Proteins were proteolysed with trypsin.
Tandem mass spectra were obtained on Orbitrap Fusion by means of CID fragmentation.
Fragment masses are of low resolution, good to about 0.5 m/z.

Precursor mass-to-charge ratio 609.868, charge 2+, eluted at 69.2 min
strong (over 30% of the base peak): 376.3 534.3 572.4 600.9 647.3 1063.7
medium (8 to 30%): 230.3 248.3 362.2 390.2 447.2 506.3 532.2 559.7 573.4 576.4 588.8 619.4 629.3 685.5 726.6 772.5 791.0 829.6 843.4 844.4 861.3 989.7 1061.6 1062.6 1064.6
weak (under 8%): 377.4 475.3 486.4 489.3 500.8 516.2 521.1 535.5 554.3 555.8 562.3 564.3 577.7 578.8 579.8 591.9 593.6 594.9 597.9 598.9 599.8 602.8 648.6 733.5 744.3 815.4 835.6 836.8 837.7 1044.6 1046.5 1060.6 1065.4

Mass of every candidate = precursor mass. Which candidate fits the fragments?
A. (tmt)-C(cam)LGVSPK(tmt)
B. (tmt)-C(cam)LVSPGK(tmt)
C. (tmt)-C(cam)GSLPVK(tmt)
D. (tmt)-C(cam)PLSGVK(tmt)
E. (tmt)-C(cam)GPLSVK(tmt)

C, (tmt)-C(cam)GSLPVK(tmt).

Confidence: 99%
Peak annotations: 572.4 -> y3 | 647.3 -> b4 | 600.9 -> prec-H2O++ | 376.3 -> y1 | 534.3 -> b3 | 829.6 -> y6 | 843.4 -> b6 | 685.5 -> y4 | 390.2 -> b1 | 629.3 -> b4-H2O | 447.2 -> b2 | 506.3 -> a3 | 772.5 -> y5 | 362.2 -> a1 | 844.4 -> b6 isotope | 573.4 -> y3 isotope | 475.3 -> y2 | 377.4 -> y1 isotope | 516.2 -> b3-H2O | 744.3 -> b5 | 554.3 -> y3-H2O